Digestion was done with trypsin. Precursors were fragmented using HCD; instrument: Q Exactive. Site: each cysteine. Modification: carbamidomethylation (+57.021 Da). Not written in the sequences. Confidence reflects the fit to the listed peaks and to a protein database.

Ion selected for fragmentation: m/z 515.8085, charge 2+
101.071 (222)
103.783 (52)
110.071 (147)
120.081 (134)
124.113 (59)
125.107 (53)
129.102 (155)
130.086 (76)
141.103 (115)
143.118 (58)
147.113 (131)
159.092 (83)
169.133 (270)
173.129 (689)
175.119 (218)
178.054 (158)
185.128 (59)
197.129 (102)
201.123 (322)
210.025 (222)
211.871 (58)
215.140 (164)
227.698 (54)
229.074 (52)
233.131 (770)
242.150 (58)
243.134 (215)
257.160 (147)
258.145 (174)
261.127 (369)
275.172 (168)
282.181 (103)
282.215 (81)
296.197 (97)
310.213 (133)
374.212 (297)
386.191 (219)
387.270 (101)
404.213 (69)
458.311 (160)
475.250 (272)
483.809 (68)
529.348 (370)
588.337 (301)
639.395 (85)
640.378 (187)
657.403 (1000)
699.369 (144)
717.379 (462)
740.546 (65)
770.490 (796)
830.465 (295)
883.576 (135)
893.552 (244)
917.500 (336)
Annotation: imm. Q (101.071), y1 (175.119), b2-CH4SO (197.129), a2 (233.131), y2-NH3 (257.160), b2 (261.127), b3-CH4SO (310.213), b3 (374.212), y3 (387.270), y4 (458.311), precursor-CH4SO++ (483.809), y5 (529.348), y6-NH3 (640.378), y6 (657.403), y7 (770.490), y8 (883.576)
Putative peptide: M(ox)LIQAAIVR
Posterior probability: 0.99
Other candidates: none found
PTMs: oxidation on M1
Precursor error: +1.9 ppm
Backbone bonds with an ion: 7 of 8